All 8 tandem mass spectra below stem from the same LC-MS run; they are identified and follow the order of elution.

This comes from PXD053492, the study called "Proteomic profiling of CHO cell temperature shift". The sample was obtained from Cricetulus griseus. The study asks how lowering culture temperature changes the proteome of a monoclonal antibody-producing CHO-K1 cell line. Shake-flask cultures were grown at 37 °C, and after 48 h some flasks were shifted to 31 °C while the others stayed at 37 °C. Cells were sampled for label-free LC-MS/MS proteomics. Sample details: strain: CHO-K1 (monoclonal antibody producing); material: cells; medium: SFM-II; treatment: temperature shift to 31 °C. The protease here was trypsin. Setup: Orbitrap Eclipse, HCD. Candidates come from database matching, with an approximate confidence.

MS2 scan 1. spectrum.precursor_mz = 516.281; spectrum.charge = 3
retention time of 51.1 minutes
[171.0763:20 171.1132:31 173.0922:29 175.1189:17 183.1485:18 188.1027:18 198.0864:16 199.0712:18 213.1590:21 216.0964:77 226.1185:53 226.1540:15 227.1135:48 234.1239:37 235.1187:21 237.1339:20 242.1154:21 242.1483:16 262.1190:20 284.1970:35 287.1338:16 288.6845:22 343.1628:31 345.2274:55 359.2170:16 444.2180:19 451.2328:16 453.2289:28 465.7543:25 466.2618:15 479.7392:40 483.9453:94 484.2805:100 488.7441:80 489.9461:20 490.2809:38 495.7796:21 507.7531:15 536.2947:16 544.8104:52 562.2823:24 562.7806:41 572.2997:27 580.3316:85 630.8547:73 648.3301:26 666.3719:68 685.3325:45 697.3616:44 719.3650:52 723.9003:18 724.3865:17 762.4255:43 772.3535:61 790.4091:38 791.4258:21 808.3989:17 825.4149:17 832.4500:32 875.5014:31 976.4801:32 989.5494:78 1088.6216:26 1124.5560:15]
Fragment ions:
| m/z | ion |
|---|---|
| 580.33 | y_10++ |
| 989.55 | y_8+ |
| 216.10 | b_2+ |
| 630.85 | y_11++ |
| 666.37 | y_12++ |
| 544.81 | y_9++ |
| 762.43 | y_6+ |
| 875.50 | y_7+ |
| 1088.62 | y_9+ |
| 188.10 | a_2+ |
| 199.07 | b_2-NH3+ |
| 198.09 | b_2-H2O+ |
| 287.13 | b_3+ |
| 536.29 | y_9-NH3++ |
Likeliest peptide: TNATAVNISRPFQK (prob. 99%)
Residues the ladder does not order: T1-N2, S9-K14

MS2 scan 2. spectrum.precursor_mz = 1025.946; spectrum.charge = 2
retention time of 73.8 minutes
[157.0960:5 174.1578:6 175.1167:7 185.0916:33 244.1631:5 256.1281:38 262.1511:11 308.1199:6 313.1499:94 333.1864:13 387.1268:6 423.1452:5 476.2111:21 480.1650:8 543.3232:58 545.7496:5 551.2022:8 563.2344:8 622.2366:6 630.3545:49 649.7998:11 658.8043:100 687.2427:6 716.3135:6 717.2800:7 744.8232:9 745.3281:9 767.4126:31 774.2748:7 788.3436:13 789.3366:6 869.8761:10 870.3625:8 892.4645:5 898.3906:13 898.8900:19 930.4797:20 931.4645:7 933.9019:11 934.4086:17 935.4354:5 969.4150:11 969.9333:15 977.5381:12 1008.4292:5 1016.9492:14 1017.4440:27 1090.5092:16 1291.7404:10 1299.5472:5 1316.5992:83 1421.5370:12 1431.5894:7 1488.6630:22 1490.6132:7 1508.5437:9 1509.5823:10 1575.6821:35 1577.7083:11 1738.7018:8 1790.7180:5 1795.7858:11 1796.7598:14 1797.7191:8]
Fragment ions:
| m/z | ion |
|---|---|
| 658.80 | y_11++ |
| 313.15 | b_4+ |
| 1316.60 | y_11+ |
| 543.32 | y_5+ |
| 630.35 | y_6+ |
| 256.13 | b_3+ |
| 1575.68 | y_14+ |
| 185.09 | b_2+ |
| 767.41 | y_7+ |
| 1017.44 | precursor-NH3++ |
| 1488.66 | y_13+ |
| 476.21 | b_5+ |
| 930.48 | y_8+ |
| 898.89 | y_16++ isotope |
| 934.41 | y_17++ isotope |
| 1090.51 | y_9+ |
| 1016.95 | precursor-H2O++ |
| 788.34 | y_14++ |
| 898.39 | y_16++ |
| 333.19 | y_3+ |
| 1421.54 | b_13+ |
| 933.90 | y_17++ |
| 649.80 | y_11-H2O++ |
| 262.15 | y_2+ |
| 969.42 | y_18++ |
| 869.88 | y_15++ |
| 745.33 | y_13++ isotope |
| 744.82 | y_13++ |
| 175.12 | y_1+ |
| 717.28 | b_8-H2O+ |
| 716.31 | y_12++ |
| 545.75 | y_9++ |
| 157.10 | a_2+ |
Likeliest peptide: (ac)-AAAGYSGDPEC(cam)YHSPLASR (prob. 99%)
Residues the ladder does not order: P9-E10, P15-L16

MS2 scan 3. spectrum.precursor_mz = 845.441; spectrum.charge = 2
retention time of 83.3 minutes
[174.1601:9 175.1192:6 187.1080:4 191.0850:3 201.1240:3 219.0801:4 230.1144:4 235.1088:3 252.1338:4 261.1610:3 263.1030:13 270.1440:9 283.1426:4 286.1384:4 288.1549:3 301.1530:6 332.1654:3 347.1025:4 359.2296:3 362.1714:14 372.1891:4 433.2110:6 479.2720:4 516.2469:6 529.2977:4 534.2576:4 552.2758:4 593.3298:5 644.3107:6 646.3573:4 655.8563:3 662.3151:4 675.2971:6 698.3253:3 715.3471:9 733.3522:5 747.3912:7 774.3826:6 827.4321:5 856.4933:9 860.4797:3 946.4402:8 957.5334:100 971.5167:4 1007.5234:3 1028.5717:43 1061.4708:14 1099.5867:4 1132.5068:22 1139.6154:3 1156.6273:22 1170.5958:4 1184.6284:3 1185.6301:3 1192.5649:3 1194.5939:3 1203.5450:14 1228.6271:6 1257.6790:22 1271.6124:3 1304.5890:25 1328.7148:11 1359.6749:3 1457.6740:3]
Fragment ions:
| m/z | ion |
|---|---|
| 957.53 | y_8+ |
| 1028.57 | y_9+ |
| 1156.63 | y_10+ |
| 1257.68 | y_11+ |
| 362.17 | b_3+ |
| 263.10 | b_2+ |
| 1328.71 | y_12+ |
| 715.35 | b_7-H2O+ |
| 747.39 | y_6+ |
| 644.31 | b_6-H2O+ |
| 175.12 | y_1+ |
| 433.21 | b_4+ |
| 301.15 | internal-ATQ |
| 516.25 | b_5-H2O+ |
| 733.35 | b_7+ |
| 646.36 | y_5+ |
| 230.11 | internal-TQ |
| 662.32 | b_6+ |
| 286.14 | internal-DVA |
| 479.27 | y_8++ |
| 372.19 | internal-ATQA |
| 534.26 | b_5+ |
| 283.14 | internal-ATQ-H2O |
| 1139.62 | y_10-NH3+ |
| 655.86 | y_12-H2O++ |
| 860.48 | y_7+ |
| 235.11 | a_2+ |
Likeliest peptide: FDVATQAPLTTEQLR (prob. 99%)
Residues the ladder does not order: F1-D2, T11-L14

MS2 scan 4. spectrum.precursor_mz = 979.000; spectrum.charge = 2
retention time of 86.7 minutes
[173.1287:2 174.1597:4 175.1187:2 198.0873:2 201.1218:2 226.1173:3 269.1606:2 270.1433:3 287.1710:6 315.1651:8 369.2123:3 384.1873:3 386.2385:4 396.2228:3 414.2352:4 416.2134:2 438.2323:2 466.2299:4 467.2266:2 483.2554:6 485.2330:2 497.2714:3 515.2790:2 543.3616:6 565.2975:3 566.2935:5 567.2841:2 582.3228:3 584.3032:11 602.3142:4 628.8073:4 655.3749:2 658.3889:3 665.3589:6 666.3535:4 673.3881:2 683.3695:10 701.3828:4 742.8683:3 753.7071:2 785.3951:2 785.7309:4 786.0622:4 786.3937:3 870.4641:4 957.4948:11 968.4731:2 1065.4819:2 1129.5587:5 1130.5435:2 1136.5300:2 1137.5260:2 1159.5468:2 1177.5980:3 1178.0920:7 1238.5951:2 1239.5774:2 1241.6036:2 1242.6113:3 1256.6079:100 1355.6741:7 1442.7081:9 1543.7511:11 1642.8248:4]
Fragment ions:
| m/z | ion |
|---|---|
| 1256.61 | y_12+ |
| 1543.75 | y_15+ |
| 584.30 | b_7-H2O+ |
| 957.49 | y_9+ |
| 683.37 | b_8-H2O+ |
| 1442.71 | y_14+ |
| 315.17 | b_4+ |
| 1355.67 | y_13+ |
| 287.17 | a_4+ |
| 543.36 | y_5+ |
| 1642.82 | y_16+ |
| 386.24 | a_5+ |
| 701.38 | b_8+ |
| 870.46 | y_8+ |
| 414.24 | b_5+ |
| 602.31 | b_7+ |
| 628.81 | y_12++ |
| 658.39 | y_6+ |
| 497.27 | b_6-H2O+ |
| 396.22 | b_5-H2O+ |
| 198.09 | b_3-H2O+ |
| 1238.60 | y_12-H2O+ |
| 1159.55 | y_11+ |
| 201.12 | internal-VT |
| 1239.58 | y_12-NH3+ |
| 515.28 | b_6+ |
| 173.13 | internal-VT-CO |
| 175.12 | y_1+ |
| 673.39 | a_8+ |
Likeliest peptide: GTGVVTSVPSDSPDDLAALR (prob. 90%)
Residues the ladder does not order: G1-V4, S10-D11, P13-D14, L16-L19

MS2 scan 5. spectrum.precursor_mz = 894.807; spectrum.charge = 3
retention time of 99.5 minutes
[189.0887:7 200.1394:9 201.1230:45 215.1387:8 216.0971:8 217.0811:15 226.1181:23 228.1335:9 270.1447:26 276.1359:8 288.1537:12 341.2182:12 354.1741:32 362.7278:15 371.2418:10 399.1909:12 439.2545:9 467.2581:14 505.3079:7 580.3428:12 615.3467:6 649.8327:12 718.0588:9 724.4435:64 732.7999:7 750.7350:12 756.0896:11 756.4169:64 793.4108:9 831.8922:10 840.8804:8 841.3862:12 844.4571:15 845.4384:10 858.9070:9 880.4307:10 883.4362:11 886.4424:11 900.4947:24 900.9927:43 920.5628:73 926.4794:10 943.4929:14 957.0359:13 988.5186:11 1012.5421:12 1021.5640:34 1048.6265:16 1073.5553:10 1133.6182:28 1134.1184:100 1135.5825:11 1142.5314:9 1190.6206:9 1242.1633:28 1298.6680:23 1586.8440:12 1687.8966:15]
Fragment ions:
| m/z | ion |
|---|---|
| 920.56 | y_8+ |
| 724.44 | y_6+ |
| 201.12 | b_2+ |
| 900.99 | y_15++ isotope |
| 354.17 | internal-PQQ |
| 1133.62 | y_19++ |
| 270.14 | b_3-H2O+ |
| 900.49 | y_15++ |
| 1048.63 | y_9+ |
| 362.73 | y_6++ |
| 467.26 | internal-PQQI |
| 957.04 | y_16++ |
| 288.15 | b_3+ |
| 580.34 | y_10-NH3++ |
| 399.19 | b_4-H2O+ |
| 1012.54 | y_17-NH3++ |
| 883.44 | b_8+ |
| 371.24 | y_3+ |
Likeliest peptide: SLSEPQQILTFDFQQPVPQKPVR (prob. 90%)
Residues the ladder does not order: S1-L2, P5-Q7, L9-Q14, P16-V17, P18-K20, P21-R23

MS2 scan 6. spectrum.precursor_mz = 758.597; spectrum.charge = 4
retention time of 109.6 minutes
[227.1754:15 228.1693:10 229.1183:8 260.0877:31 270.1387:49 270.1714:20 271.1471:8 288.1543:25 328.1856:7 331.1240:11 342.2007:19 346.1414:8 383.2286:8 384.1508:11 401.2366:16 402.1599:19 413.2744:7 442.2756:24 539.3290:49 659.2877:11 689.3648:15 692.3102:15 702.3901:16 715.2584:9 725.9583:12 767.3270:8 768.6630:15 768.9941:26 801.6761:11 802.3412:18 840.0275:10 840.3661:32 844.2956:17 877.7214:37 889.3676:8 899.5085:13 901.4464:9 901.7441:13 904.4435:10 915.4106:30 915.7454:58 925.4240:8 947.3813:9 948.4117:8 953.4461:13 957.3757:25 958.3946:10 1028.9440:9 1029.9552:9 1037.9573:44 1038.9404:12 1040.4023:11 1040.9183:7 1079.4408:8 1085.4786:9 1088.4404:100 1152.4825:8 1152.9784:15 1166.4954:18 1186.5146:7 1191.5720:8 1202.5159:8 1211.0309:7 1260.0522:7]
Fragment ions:
| m/z | ion |
|---|---|
| 539.33 | y_5+ |
| 260.09 | b_3+ |
| 442.28 | y_4+ |
| 270.17 | y_5++ |
| 402.16 | b_5+ |
| 702.39 | y_6+ |
| 331.12 | b_4+ |
| 384.15 | b_5-H2O+ |
| 904.44 | y_8+ |
Likeliest peptide: SGDAAIVDM(ox)LSGKPM(ox)C(cam)VESFSDYPPLGR (prob. 90%)
Taxon: Cricetulus griseus | Residues the ladder does not order: S1-D3, I6-F20, S21-D22, P25-R28

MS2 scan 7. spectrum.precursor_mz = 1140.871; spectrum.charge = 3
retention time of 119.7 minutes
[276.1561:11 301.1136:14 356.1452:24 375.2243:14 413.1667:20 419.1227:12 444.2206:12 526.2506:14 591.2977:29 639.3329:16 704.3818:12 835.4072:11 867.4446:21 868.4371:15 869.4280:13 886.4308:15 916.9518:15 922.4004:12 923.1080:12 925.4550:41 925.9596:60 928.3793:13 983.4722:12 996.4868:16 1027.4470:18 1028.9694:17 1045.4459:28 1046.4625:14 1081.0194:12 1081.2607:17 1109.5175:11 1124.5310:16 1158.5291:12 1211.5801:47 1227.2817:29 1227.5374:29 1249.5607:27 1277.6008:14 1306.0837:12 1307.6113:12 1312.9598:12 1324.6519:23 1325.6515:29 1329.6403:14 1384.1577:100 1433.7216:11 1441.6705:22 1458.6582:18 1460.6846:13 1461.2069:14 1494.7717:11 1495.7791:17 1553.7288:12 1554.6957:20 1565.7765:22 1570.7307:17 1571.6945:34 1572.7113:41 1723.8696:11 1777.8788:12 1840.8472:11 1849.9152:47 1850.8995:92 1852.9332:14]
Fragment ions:
| m/z | ion |
|---|---|
| 925.96 | y_16++ isotope |
| 1849.92 | y_16+ |
| 1211.58 | y_10+ |
| 925.46 | y_16++ |
| 1325.65 | y_11+ isotope |
| 591.30 | y_5+ |
| 1045.45 | b_12+ |
| 356.15 | internal-PEE |
| 1324.65 | y_11+ |
| 867.44 | y_7+ |
| 1554.70 | b_17-NH3+ |
| 413.17 | internal-PEEG |
| 1495.78 | y_13+ isotope |
| 639.33 | internal-PEEGLL |
| 996.49 | y_8+ |
| 916.95 | y_16-NH3++ |
| 526.25 | internal-PEEGL |
| 375.22 | y_3+ |
| 301.11 | internal-GEN |
| 1158.53 | b_13+ |
| 704.38 | y_6+ |
| 1494.77 | y_13+ |
| 276.16 | y_2+ |
Likeliest peptide: ETGGAEGTGDAVLGENIPEEGLLSQEYISEVEK (prob. 90%)
Residues the ladder does not order: E1-V12, G14-I17, P18-E20, G21-L22, S24-Q25, S29-E30, E32-K33

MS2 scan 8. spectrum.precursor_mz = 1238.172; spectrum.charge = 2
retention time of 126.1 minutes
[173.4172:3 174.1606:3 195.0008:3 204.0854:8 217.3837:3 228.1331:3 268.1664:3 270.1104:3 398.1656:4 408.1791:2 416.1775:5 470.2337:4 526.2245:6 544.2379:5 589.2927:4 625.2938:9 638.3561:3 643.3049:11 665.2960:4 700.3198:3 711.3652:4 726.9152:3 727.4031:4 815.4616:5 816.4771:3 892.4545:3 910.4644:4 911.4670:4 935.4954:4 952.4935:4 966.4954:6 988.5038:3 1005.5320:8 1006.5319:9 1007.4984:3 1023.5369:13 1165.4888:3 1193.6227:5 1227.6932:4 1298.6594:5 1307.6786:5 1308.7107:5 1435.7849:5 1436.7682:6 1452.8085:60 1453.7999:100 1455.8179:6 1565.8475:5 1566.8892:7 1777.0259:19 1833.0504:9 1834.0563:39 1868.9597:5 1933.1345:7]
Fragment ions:
| m/z | ion |
|---|---|
| 1453.80 | y_14+ isotope |
| 1452.81 | y_14+ |
| 643.30 | b_7+ |
| 625.29 | b_7-H2O+ |
| 1833.05 | y_18+ |
| 1006.53 | b_11-H2O+ isotope |
| 1005.53 | b_11-H2O+ |
| 526.22 | b_6-H2O+ |
| 416.18 | b_5+ |
| 815.46 | y_7+ |
| 544.24 | b_6+ |
| 1435.78 | y_14-NH3+ |
| 398.17 | b_5-H2O+ |
| 1227.69 | y_11+ |
| 911.47 | b_10+ isotope |
| 910.46 | b_10+ |
| 700.32 | b_8+ |
| 892.45 | b_10-H2O+ |
| 270.11 | b_3-H2O+ |
| 268.17 | internal-GPL |
Likeliest peptide: GTEGAQVGPLIPGAGEIINVDNIIK (prob. 90%)
Residues the ladder does not order: G1-A5, P9-L10, P12-A14, G15-I18, N19-K25